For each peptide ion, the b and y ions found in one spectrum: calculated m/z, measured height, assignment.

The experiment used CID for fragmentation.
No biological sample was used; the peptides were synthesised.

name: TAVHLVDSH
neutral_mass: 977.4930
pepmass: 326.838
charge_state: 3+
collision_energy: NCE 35
mz: [156.077, 173.092, 243.109, 261.655, 285.648, 311.190, 354.177, 358.136, 368.703, 403.711, 409.219, 439.230, 457.204, 570.288]
intensity: [10, 190, 80, 10, 40, 30, 60, 40, 50, 1000, 40, 510, 40, 50]
ann: ["y1", "b2", "y2", "b5^2+", "y5^2+", "b6^2+", "y6^2+", "y3", "b7^2+", "y7^2+", "b4", "y8^2+", "y4", "y5"]

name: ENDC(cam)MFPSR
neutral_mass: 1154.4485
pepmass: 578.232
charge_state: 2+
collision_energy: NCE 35
mz: [175.119, 244.093, 262.151, 319.160, 359.120, 456.689, 506.272, 513.710, 519.150, 637.313, 650.191, 797.343, 894.312, 912.370, 981.344, 1026.413]
intensity: [20, 30, 80, 20, 1000, 50, 410, 40, 60, 110, 60, 170, 90, 60, 10, 20]
ann: ["y1", "b2", "y2", "y5^2+", "b3", "y7^2+", "y4", "y8^2+", "b4", "y5", "b5", "y6", "b7", "y7", "b8", "y8"]

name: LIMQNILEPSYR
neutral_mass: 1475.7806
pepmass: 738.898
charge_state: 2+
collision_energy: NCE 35
mz: [227.175, 425.214, 486.274, 522.267, 560.293, 600.317, 625.814, 651.310, 682.356, 713.401, 764.394, 826.486, 877.478, 955.528, 991.521, 1119.579, 1250.620, 1302.676]
intensity: [10, 20, 20, 1000, 20, 70, 250, 370, 50, 250, 420, 150, 80, 480, 110, 60, 60, 20]
ann: ["b2", "y3", "b4", "y4", "y9^2+", "b5", "y10^2+", "y5", "y11^2+", "b6", "y6", "b7", "y7", "b8", "y8", "y9", "y10", "b11"]

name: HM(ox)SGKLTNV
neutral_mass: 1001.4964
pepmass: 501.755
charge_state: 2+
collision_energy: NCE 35
mz: [215.081, 232.129, 285.102, 333.177, 335.671, 372.134, 386.195, 429.155, 433.226, 443.216, 446.261, 557.250, 631.377, 670.334, 718.409, 771.382, 865.445, 885.425]
intensity: [91, 136, 455, 91, 91, 91, 227, 136, 227, 818, 136, 136, 136, 136, 1000, 182, 591, 91]
ann: ["b4^2+", "y2", "b2", "y3", "b6^2+", "b3", "b7^2+", "b4", "y8^2+", "b8^2+", "y4", "b5", "y6", "b6", "y7", "b7", "y8", "b8"]

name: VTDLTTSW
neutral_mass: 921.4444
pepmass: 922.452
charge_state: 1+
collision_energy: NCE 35
mz: [292.129, 316.150, 393.177, 429.234, 494.225, 530.282, 607.309, 631.330, 718.362, 722.336, 823.383]
intensity: [94, 57, 57, 113, 340, 377, 94, 509, 1000, 94, 38]
ann: ["y2", "b3", "y3", "b4", "y4", "b5", "y5", "b6", "b7", "y6", "y7"]

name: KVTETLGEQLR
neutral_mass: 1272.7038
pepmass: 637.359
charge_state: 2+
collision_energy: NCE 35
mz: [228.171, 288.203, 329.218, 416.262, 458.261, 523.777, 545.304, 559.309, 573.312, 602.326, 672.393, 715.410, 729.414, 816.457, 858.457, 945.500, 986.515, 1046.548, 1099.599, 1145.616]
intensity: [53, 27, 27, 120, 67, 27, 93, 40, 27, 600, 160, 267, 40, 413, 80, 200, 40, 1000, 53, 333]
ann: ["b2", "y2", "b3", "y3", "b4", "y9^2+", "y4", "b5", "y10^2+", "y5", "b6", "y6", "b7", "y7", "b8", "y8", "b9", "y9", "b10", "y10"]

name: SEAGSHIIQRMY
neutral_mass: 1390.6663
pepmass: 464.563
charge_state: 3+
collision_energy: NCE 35
mz: [182.081, 217.082, 288.119, 398.203, 524.274, 552.785, 588.303, 597.281, 652.824, 710.365]
intensity: [30, 180, 20, 10, 10, 190, 1000, 30, 20, 20]
ann: ["y1", "b2", "b3", "b8^2+", "y8^2+", "y9^2+", "y10^2+", "y4", "y11^2+", "y5"]